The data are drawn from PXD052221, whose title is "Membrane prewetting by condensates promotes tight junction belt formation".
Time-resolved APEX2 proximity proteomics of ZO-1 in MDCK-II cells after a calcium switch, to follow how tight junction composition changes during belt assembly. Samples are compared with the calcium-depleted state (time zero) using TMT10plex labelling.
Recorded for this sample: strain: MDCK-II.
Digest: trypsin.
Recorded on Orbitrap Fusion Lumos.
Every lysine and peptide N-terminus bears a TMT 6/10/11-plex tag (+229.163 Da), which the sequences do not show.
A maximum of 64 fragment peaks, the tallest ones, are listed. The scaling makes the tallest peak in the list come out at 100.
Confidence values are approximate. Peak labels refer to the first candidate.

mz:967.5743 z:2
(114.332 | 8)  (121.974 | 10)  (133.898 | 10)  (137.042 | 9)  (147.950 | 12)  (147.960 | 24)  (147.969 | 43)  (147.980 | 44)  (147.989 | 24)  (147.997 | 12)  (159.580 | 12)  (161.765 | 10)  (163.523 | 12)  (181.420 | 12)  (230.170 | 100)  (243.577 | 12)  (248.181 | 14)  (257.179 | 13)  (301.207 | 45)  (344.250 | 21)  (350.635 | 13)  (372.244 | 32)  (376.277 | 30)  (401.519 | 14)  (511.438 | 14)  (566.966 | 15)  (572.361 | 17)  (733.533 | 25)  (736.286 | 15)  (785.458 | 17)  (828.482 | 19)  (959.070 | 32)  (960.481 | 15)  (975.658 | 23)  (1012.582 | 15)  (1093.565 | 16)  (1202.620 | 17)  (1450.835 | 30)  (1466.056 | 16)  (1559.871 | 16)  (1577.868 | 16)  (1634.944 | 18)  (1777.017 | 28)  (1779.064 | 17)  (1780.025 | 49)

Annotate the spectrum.
mz,ion
376.277,y1
733.533,y2
975.658,y4
301.207,b1
372.244,b2
572.361,b4
344.250,a2
230.170,tag ion

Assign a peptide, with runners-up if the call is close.
AALSEEELEKK (prob. 0.99)

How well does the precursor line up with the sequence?
The calculated m/z equals 967.5743; accordingly, the error equals 0.0 ppm.